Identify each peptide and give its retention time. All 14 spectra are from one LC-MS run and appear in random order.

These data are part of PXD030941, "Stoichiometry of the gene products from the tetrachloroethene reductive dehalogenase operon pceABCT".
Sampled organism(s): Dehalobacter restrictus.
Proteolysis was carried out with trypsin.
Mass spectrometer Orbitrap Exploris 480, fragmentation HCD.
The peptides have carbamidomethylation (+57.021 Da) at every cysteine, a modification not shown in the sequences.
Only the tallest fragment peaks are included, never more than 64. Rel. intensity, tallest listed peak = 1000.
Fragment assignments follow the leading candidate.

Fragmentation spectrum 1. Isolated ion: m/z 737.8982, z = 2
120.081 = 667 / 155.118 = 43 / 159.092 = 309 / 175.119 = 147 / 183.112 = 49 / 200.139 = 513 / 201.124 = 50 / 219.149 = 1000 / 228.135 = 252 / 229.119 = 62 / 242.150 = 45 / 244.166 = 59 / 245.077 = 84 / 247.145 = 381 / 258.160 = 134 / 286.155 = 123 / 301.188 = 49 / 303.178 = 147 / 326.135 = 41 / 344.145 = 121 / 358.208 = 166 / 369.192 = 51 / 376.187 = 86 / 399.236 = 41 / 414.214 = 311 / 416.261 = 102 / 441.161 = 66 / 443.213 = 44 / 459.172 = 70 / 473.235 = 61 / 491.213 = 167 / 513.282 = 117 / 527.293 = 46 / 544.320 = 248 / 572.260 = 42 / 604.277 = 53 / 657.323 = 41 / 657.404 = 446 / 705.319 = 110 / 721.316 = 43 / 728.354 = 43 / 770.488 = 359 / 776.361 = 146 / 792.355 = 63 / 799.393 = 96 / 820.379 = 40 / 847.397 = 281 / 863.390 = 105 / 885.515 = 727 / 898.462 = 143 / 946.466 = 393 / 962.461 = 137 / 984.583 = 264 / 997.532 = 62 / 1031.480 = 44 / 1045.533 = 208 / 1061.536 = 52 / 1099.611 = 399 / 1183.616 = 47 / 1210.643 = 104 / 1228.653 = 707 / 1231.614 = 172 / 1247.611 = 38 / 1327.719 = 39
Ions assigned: y1+ 175.119; y3+ 303.178; y4+ 416.261; y5+ 544.320; y6+ 657.404; y7+ 770.488; y8+ 885.515; y9+ 984.583; y10+ 1099.611; y11+ 1228.653; y12+ 1327.719; b2+ 247.145; b3+ 376.187; b4+ 491.213; y4-NH3+ 399.236; y5-NH3+ 527.293; y11-H2O+ 1210.643; a2+ 219.149; internal VE-CO 201.124; internal VE 229.119; internal IQ 242.150; internal ED 245.077; internal VED-H2O 326.135; internal VED 344.145; internal VEDV 443.213; internal EDVD 459.172; F immonium 120.081
Possible peptides:
1. FVEDVDIIQIGAR (0.99)
Eluted at 65.7 min

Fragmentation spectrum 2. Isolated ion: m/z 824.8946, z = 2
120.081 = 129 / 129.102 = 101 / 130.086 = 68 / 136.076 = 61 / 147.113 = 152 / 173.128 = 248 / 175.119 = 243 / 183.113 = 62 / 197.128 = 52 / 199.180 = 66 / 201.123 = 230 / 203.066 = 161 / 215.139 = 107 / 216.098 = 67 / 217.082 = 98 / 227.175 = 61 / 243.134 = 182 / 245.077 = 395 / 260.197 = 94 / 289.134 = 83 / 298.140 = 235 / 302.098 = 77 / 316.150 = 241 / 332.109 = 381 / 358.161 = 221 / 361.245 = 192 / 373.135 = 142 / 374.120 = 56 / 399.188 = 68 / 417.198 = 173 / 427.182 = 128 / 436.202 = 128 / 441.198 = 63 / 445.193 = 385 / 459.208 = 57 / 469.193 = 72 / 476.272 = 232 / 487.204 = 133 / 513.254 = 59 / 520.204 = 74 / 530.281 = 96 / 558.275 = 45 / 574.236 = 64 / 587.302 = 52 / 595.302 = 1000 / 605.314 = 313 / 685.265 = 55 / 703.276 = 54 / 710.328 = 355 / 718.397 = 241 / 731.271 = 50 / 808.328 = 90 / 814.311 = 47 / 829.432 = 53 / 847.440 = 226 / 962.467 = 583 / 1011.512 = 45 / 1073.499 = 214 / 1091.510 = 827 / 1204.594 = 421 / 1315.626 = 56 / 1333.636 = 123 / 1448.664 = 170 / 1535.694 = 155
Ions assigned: y1+ 147.113; y2+ 260.197; y3+ 361.245; y4+ 476.272; y5+ 605.314; y6+ 718.397; y7+ 847.440; y8+ 962.467; y9+ 1091.510; y10+ 1204.594; y11+ 1333.636; y12+ 1448.664; y13+ 1535.694; b2+ 201.123; b3+ 316.150; b4+ 445.193; b5+ 558.275; y1-H2O+ 129.102; y1-NH3+ 130.086; y5-H2O+ 587.302; y7-H2O+ 829.432; y9-H2O+ 1073.499; y11-H2O+ 1315.626; b2-H2O+ 183.113; b3-H2O+ 298.140; b4-H2O+ 427.182; a2+ 173.128; a4+ 417.198; a5+ 530.281; internal TL-H2O 197.128; internal SD 203.066; internal TL 215.139; internal DT 217.082; internal EL 243.134; internal DE 245.077; internal SDE 332.109; internal DEL 358.161; internal EDE 374.120; internal IEDT 459.208; internal DELE 487.204
Possible peptides:
1. LSDELEDEIEDTLK (0.99)
Eluted at 67.3 min

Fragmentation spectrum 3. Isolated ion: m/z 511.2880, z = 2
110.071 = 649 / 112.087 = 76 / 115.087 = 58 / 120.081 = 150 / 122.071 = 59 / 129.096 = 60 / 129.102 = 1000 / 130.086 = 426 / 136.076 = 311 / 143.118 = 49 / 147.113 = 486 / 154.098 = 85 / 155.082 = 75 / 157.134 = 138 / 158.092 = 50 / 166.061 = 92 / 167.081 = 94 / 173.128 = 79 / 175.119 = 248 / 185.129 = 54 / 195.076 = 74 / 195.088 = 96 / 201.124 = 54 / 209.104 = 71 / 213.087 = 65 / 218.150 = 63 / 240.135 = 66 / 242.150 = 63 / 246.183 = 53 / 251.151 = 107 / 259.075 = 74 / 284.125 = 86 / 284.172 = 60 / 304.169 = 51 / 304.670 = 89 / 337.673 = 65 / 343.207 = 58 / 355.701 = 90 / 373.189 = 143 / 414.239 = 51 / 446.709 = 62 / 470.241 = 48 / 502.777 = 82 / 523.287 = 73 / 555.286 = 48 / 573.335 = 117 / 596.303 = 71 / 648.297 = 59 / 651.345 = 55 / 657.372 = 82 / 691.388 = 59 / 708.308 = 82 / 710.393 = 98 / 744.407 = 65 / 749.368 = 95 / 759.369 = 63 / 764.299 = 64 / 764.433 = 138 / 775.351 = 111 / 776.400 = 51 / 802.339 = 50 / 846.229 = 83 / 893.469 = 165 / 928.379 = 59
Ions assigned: y1+ 147.113; y2+ 246.183; y4+ 523.287; y5+ 651.345; y6+ 764.433; y7+ 893.469; b6+ 776.400; y1-H2O+ 129.102; y1-NH3+ 130.086; b2-H2O+ 240.135; b5-NH3+ 596.303; b6-NH3+ 759.369; parent-NH3++ 502.777; Y immonium 136.076
Possible peptides:
1. KEIQNYVK (0.99)
Eluted at 37.0 min

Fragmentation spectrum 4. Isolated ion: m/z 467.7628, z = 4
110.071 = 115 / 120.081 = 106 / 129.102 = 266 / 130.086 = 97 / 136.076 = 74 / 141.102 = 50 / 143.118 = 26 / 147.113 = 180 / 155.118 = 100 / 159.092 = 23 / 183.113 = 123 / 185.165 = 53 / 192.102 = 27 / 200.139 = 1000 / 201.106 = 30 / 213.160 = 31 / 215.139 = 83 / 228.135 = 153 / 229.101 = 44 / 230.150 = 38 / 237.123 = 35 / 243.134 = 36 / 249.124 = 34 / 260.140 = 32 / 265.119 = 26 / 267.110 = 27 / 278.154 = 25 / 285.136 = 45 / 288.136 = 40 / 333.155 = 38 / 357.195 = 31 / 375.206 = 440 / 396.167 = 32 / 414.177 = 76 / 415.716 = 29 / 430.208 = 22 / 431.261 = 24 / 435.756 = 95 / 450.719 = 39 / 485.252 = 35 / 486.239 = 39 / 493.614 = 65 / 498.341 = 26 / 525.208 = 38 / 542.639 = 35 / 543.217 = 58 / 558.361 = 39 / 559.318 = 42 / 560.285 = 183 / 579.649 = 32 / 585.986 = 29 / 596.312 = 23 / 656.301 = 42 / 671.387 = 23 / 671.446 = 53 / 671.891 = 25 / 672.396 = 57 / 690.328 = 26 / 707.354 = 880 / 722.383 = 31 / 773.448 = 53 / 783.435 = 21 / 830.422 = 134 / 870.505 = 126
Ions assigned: y1+ 147.113; y4+ 431.261; y5+ 559.318; y6+ 672.396; y7+ 773.448; y8+ 870.505; y8++ 435.756; y12++ 671.387; y13+++ 493.614; y14+++ 542.639; b2+ 243.134; b5+ 656.301; y1-H2O+ 129.102; y1-NH3+ 130.086; a2+ 215.139; internal EFH-H2O 396.167; internal EFH 414.177; internal EFHE 543.217; H immonium 110.071; F immonium 120.081; y12++ iso1 671.891
Possible peptides:
1. IEFHEITKPTIQNAVK (0.99)
Eluted at 52.4 min

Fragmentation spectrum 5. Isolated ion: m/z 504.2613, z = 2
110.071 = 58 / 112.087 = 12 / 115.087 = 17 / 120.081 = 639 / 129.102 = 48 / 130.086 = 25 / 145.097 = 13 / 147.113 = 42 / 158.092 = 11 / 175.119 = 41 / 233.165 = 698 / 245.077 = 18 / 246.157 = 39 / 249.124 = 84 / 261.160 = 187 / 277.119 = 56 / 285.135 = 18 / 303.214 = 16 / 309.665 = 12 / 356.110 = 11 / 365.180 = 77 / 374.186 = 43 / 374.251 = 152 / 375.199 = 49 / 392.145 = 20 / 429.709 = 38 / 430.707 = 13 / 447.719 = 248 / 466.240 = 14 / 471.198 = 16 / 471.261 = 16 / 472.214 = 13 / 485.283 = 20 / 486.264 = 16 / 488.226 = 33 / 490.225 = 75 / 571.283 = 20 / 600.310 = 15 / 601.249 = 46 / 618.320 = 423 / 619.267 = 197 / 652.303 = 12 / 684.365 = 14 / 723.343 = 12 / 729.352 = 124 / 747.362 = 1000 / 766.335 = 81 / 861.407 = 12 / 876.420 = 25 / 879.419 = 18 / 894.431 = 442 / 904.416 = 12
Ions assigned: y1+ 147.113; y2+ 303.214; y3+ 374.251; y5+ 618.320; y5++ 309.665; y6+ 747.362; y6++ 374.186; y7+ 894.431; y7++ 447.719; b2+ 261.160; b7+ 861.407; y1-H2O+ 129.102; y1-NH3+ 130.086; y4-H2O+ 485.283; y4-NH3+ 486.264; y5-H2O+ 600.310; y6-H2O+ 729.352; y6-H2O++ 365.180; y7-H2O+ 876.420; a2+ 233.165; internal ED 245.077; internal FE-CO 249.124; internal FE 277.119; internal FED 392.145; internal DEAR 472.214; R-NH3 immonium 112.087; F immonium 120.081
Possible peptides:
1. LFEDEARK (0.98)
Eluted at 38.1 min

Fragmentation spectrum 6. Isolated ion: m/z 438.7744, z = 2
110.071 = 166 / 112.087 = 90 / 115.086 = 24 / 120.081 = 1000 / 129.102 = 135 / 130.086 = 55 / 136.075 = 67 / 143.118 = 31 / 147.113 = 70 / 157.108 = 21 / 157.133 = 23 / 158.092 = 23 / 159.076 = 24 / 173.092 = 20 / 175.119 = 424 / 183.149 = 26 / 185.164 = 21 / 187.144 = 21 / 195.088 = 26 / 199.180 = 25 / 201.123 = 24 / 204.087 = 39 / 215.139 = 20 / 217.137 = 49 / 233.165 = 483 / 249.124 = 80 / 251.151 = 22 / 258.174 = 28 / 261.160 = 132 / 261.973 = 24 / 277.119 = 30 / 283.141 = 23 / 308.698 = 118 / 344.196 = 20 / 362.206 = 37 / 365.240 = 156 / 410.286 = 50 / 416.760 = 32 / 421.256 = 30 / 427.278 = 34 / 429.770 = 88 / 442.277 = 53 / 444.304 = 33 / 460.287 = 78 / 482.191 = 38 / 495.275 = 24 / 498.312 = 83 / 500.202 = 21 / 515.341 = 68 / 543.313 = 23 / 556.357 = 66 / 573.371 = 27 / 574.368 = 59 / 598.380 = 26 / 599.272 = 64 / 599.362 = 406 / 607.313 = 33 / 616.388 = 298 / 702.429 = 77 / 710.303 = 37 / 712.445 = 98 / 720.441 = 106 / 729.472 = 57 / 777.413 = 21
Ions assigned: y1+ 175.119; y3+ 444.304; y4+ 515.341; y4++ 258.174; y5+ 616.388; y5++ 308.698; y6+ 729.472; y6++ 365.240; b2+ 261.160; b3+ 362.206; b6+ 702.429; y1-H2O+ 157.108; y1-NH3+ 158.092; y3-NH3+ 427.278; y4-NH3+ 498.312; y5-H2O+ 598.380; y5-NH3+ 599.362; y6-NH3+ 712.445; b3-H2O+ 344.196; a2+ 233.165; parent-H2O++ 429.770; internal TA 173.092; internal LT-CO 187.144; internal LT 215.139; internal TALR 442.277; R-NH3 immonium 112.087; F immonium 120.081
Possible peptides:
1. FLTALRR (0.99)
Eluted at 46.6 min

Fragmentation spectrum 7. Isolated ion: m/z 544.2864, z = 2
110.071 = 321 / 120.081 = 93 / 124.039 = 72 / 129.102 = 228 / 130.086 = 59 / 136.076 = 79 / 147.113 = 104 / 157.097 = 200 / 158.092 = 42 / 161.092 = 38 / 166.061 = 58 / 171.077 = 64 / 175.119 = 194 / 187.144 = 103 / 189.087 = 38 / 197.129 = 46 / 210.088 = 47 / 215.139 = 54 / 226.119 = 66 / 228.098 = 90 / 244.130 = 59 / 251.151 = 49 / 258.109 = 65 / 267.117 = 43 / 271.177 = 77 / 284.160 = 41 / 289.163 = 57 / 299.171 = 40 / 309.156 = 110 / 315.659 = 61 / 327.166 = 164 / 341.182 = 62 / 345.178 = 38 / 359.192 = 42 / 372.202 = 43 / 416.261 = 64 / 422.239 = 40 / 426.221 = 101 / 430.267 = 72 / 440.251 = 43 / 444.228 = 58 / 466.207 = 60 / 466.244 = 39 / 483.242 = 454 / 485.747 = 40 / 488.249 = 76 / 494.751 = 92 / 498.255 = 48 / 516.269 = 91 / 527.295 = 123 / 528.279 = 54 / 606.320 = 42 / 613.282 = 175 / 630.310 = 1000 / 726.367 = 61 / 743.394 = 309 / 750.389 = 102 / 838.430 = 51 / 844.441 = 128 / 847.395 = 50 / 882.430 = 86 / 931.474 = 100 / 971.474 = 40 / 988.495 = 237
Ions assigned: y2+ 289.163; y3+ 426.221; y4+ 483.242; y5+ 630.310; y5++ 315.659; y6+ 743.394; y6++ 372.202; y7+ 844.441; y8+ 931.474; y8++ 466.244; y9+ 988.495; y9++ 494.751; b2+ 157.097; b3+ 244.130; b4+ 345.178; y5-NH3+ 613.282; y6-NH3+ 726.367; y9-NH3+ 971.474; y9-H2O++ 485.747; b3-H2O+ 226.119; b4-H2O+ 327.166; b5-H2O+ 440.251; a2+ 129.102; internal ST-CO 161.092; internal ST-H2O 171.077; internal TI-CO 187.144; internal ST 189.087; internal TI-H2O 197.129; internal TI 215.139; internal GSTI 359.192; internal FGHR 498.255; H immonium 110.071; F immonium 120.081
Possible peptides:
1. VGSTIFGHRN (0.99)
Eluted at 42.5 min

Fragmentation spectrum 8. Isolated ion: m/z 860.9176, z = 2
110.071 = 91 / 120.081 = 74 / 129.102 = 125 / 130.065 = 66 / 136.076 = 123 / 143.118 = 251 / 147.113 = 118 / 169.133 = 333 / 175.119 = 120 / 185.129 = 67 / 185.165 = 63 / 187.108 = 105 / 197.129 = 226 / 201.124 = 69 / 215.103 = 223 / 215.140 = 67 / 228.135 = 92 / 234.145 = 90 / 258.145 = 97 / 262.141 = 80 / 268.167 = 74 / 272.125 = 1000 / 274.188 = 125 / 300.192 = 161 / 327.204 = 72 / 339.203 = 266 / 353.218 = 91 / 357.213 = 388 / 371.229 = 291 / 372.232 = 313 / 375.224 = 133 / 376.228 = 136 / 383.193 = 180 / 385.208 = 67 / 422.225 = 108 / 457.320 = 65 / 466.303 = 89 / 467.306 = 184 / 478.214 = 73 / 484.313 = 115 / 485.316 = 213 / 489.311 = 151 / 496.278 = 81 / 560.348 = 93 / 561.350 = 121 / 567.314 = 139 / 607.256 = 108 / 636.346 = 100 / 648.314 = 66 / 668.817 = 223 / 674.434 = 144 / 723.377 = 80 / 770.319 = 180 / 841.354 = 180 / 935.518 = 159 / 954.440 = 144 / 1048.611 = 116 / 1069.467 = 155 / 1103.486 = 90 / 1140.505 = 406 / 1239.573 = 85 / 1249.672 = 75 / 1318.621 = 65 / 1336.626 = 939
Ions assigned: y1+ 147.113; y2+ 234.145; y4+ 478.214; y5+ 607.256; y6+ 770.319; y7+ 841.354; y8+ 954.440; y9+ 1069.467; y10+ 1140.505; y11+ 1239.573; y12+ 1336.626; y12++ 668.817; b2+ 215.103; b3+ 272.125; b4+ 385.208; y1-H2O+ 129.102; y12-H2O+ 1318.621; a2+ 187.108; a4+ 357.213; internal PV-CO 169.133; internal LA 185.129; internal PV 197.129; internal GIP 268.167; internal DGIP 383.193; internal PVADL 496.278; internal PVADLA 567.314; Y immonium 136.076
Possible peptides:
1. VDGIPVADLAYEEDSK (0.99)
Eluted at 62.0 min

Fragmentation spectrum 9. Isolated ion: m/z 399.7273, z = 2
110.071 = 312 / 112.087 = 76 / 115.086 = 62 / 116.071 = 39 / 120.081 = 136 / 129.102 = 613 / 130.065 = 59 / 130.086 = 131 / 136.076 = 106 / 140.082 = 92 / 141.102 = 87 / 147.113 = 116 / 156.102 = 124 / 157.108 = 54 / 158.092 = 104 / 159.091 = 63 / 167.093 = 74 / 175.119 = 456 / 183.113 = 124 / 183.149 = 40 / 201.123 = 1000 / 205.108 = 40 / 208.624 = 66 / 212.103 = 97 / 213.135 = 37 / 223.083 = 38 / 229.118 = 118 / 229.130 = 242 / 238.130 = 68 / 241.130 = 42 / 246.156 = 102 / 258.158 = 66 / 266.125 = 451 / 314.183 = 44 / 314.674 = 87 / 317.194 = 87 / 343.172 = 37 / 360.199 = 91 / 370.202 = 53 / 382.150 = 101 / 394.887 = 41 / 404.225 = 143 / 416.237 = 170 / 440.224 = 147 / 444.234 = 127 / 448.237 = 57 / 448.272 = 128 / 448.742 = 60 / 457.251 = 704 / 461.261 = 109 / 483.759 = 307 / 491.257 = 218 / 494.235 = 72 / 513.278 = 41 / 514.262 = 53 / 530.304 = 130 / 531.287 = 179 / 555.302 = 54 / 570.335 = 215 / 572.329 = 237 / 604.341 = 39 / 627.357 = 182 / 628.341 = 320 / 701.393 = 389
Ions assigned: y1+ 175.119; y2+ 246.156; y3+ 360.199; y4+ 457.251; y4++ 229.130; y5+ 570.335; b2+ 229.118; y1-H2O+ 157.108; y1-NH3+ 158.092; y3-NH3+ 343.172; y4-NH3+ 440.224; a2+ 201.123; R-NH3 immonium 112.087
Possible peptides:
1. EVLPNAR (0.98)
Likely co-fragmented peptide: RTWKPNLQR (3+, m/z 400.23): b2+ 258.158; b3+ 444.234; y4+ 530.304; b4+ 572.329; y5+ 627.357
Eluted at 40.2 min

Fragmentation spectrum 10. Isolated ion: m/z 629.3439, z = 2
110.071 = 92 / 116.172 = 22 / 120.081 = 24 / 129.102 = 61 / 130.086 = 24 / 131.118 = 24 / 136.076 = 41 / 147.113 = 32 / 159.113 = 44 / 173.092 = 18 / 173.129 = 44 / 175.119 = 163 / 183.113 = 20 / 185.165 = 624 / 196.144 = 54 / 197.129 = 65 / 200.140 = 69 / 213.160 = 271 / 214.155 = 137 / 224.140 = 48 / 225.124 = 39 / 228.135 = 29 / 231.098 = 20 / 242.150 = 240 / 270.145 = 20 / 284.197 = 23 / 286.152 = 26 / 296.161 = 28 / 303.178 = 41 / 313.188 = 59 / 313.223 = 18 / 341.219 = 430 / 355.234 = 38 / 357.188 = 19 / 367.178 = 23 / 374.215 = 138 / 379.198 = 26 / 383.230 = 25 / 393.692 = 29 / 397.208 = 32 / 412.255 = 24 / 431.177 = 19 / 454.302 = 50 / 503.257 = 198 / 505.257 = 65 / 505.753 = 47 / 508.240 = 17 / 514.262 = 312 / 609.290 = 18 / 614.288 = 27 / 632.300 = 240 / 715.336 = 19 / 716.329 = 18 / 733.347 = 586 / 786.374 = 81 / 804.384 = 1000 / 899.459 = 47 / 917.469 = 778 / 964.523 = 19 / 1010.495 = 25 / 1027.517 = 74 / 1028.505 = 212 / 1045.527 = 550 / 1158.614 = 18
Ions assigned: y1+ 175.119; y2+ 303.178; y3+ 374.215; y4+ 503.257; y5+ 632.300; y6+ 733.347; y6++ 367.178; y7+ 804.384; y8+ 917.469; y9+ 1045.527; y10+ 1158.614; b2+ 213.160; b3+ 341.219; b4+ 454.302; y2-NH3+ 286.152; y3-NH3+ 357.188; y5-H2O+ 614.288; y6-H2O+ 715.336; y7-H2O+ 786.374; y7-H2O++ 393.692; y8-H2O+ 899.459; y9-H2O+ 1027.517; y9-NH3+ 1028.505; y9-H2O++ 514.262; a2+ 185.165; a3+ 313.223; internal AT 173.092; internal IQ-CO 214.155; internal TE 231.098; internal IQ 242.150; internal QLA 313.188; internal IQL 355.234; internal ATEE 431.177
Possible peptides:
1. VIQLATEEAQR (0.99)
Eluted at 48.9 min

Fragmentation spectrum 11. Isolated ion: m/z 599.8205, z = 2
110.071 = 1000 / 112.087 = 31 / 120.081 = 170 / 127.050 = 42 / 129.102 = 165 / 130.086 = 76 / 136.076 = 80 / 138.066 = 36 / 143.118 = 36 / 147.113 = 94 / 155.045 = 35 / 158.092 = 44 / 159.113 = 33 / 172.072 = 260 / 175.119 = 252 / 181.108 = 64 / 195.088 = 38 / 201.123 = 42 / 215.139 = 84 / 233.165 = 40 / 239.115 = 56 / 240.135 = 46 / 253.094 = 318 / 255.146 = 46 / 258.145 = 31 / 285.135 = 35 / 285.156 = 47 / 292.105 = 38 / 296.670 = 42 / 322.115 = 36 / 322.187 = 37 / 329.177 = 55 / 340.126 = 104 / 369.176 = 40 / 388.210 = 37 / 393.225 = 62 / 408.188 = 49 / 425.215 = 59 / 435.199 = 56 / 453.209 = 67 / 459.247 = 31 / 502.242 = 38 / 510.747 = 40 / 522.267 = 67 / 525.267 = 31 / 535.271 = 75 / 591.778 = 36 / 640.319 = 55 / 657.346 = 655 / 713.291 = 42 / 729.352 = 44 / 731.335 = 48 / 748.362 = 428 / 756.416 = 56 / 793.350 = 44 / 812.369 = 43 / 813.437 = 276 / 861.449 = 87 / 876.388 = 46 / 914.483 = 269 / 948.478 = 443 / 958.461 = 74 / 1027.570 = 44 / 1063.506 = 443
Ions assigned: y1+ 175.119; y2+ 322.187; y3+ 459.247; y5+ 657.346; y5++ 329.177; y6+ 756.416; y7+ 813.437; y8+ 914.483; y9+ 1027.570; b2+ 172.072; b3+ 285.156; y1-NH3+ 158.092; y5-NH3+ 640.319; b2-NH3+ 155.045; b4-NH3+ 369.176; b5-H2O+ 425.215; b6-NH3+ 525.267; internal LT 215.139; internal TH 239.115; internal TGV-H2O 240.135; internal TGV 258.145; internal HF 285.135; H immonium 110.071; R-NH3 immonium 112.087; F immonium 120.081
Possible peptides:
1. GNLTGVPTHFR (0.99)
Likely co-fragmented peptide: HDSLPEEAFR (2+, m/z 600.79): b2+ 253.094; b3+ 340.126; y3+ 393.225; b4+ 453.209; y4+ 522.267; y6+ 748.362; y7+ 861.449; y8+ 948.478; y9+ 1063.506
Eluted at 49.0 min

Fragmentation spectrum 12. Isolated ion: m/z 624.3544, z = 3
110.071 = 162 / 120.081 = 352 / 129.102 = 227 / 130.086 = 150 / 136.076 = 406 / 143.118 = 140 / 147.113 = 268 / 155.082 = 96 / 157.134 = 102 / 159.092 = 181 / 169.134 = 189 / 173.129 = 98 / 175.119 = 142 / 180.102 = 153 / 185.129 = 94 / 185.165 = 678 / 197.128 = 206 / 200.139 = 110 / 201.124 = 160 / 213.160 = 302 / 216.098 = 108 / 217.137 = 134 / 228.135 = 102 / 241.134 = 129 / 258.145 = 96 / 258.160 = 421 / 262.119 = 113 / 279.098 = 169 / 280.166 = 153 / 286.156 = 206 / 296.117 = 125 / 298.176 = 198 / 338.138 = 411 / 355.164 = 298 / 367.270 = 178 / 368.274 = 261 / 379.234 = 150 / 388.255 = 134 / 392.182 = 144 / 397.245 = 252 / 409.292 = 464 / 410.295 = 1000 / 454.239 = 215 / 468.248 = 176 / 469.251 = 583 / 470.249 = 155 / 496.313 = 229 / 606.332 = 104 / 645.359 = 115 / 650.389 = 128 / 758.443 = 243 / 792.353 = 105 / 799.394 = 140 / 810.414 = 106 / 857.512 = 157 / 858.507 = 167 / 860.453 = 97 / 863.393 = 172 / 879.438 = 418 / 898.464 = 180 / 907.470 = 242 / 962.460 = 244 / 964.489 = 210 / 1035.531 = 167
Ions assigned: y1+ 147.113; y3+ 388.255; y5+ 650.389; y6+ 810.414; y7+ 907.470; y7++ 454.239; y8+ 964.489; y9+ 1035.531; b2+ 213.160; y1-H2O+ 129.102; y1-NH3+ 130.086; y2-NH3+ 258.145; a2+ 185.165; internal PVT-H2O 280.166; internal PVT 298.176; internal PVTV 397.245; internal PVTVV 496.313; Y immonium 136.076
Possible peptides:
1. VIPVTVVQAGPCYVLQK (0.99)
Eluted at 65.4 min

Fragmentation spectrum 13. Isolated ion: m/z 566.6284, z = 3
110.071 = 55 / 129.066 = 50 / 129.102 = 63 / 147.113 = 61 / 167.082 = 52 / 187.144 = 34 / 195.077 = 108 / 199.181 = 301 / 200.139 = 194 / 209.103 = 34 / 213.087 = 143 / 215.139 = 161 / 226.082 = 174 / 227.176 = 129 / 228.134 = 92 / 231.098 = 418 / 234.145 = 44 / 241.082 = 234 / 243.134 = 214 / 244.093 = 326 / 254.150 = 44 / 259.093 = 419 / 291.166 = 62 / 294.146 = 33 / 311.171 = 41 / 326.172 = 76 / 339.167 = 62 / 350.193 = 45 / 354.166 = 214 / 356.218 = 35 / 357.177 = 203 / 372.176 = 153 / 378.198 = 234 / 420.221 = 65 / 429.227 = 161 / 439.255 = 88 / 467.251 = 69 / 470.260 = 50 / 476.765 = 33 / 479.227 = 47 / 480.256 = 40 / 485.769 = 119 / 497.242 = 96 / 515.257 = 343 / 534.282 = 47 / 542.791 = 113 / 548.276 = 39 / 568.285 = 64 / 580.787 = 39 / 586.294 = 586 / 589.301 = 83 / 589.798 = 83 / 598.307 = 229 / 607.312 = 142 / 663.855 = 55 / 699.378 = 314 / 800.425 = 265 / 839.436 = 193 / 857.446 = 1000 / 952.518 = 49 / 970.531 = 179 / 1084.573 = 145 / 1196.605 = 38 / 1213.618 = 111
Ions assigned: y1+ 147.113; y2+ 234.145; y3+ 291.166; y4+ 378.198; y5+ 515.257; y6+ 586.294; y7+ 699.378; y7++ 350.193; y8+ 800.425; y9+ 857.446; y9++ 429.227; y10+ 970.531; y10++ 485.769; y11+ 1084.573; y11++ 542.791; y12+ 1213.618; y12++ 607.312; y13++ 663.855; b2+ 259.093; b3+ 372.176; y1-H2O+ 129.102; y5-H2O+ 497.242; y6-H2O+ 568.285; y9-H2O+ 839.436; y9-H2O++ 420.221; y10-H2O+ 952.518; y10-H2O++ 476.765; y11-NH3++ 534.282; y12-H2O++ 598.307; b2-H2O+ 241.082; b3-H2O+ 354.166; b4-H2O+ 467.251; a2+ 231.098; internal TI-CO 187.144; internal LI-CO 199.181; internal NL-CO 200.139; internal AH 209.103; internal TI 215.139; internal EN-H2O 226.082; internal LI 227.176; internal NL 228.134; internal EL 243.134; internal EN 244.093; internal IEN-H2O 339.167; internal ELI 356.218; internal IEN 357.177; internal LIEN 470.260; H immonium 110.071
Possible peptides:
1. EELIENLGTIAHSGSK (0.99)
Eluted at 57.5 min

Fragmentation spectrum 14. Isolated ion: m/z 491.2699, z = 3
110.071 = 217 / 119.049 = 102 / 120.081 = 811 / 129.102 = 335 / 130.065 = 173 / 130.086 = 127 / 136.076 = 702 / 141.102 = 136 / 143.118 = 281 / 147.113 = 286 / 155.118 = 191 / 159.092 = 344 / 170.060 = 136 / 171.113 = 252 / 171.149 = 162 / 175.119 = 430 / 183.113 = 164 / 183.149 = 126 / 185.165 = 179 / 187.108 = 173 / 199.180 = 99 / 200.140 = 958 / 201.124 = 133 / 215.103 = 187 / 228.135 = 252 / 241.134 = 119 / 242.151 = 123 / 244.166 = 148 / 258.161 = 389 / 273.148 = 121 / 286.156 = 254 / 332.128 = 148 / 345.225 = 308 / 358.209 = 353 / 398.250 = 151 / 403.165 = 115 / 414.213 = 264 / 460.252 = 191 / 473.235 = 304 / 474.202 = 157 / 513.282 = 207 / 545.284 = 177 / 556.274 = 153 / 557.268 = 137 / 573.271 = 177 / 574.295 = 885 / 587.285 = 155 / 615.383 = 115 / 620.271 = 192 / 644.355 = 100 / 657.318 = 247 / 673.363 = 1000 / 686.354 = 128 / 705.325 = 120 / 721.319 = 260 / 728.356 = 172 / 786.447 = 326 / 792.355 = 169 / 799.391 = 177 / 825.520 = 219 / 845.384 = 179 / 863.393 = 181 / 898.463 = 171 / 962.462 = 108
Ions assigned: y1+ 175.119; y3+ 345.225; y4+ 460.252; y5+ 574.295; y6+ 673.363; y7+ 786.447; b2+ 171.113; b3+ 242.151; b6+ 573.271; b7+ 686.354; y5-NH3+ 557.268; a2+ 143.118; internal AME 332.128; internal AAME 403.165
Possible peptides:
1. VAAMEALIVNDAVR (0.99)
Eluted at 64.7 min